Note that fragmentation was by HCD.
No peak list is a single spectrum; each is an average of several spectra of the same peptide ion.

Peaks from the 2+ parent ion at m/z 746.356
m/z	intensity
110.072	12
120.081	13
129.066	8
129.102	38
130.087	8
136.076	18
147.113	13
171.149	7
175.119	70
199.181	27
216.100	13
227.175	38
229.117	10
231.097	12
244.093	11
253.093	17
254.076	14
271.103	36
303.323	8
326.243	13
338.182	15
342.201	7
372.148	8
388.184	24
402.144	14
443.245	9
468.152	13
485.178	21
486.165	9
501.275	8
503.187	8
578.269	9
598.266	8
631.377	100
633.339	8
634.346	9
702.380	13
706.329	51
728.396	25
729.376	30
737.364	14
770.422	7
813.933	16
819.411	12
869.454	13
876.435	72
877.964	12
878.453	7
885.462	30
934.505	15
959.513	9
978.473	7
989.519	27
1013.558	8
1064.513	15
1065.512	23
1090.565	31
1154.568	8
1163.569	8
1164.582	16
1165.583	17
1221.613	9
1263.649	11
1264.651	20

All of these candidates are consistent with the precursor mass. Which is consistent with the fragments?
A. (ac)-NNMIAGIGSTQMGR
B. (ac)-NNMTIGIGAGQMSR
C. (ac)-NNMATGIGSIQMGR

Candidate B. Matched b and y ions by option: 5 for A, 11 for B and 5 for C.

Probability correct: 99%
Peak labels: {"175.12": "y(1)", "578.27": "y(5)", "706.33": "y(7)", "819.41": "y(8)", "876.44": "y(9)", "989.52": "y(10)", "1090.57": "y(11)", "1221.61": "y(12)", "271.10": "b(2)", "402.14": "b(3)", "503.19": "b(4)", "253.09": "b(2)-H2O", "254.08": "b(2)-NH3", "485.18": "b(4)-H2O", "486.17": "b(4)-NH3", "598.27": "b(5)-H2O", "129.07": "a(1)"}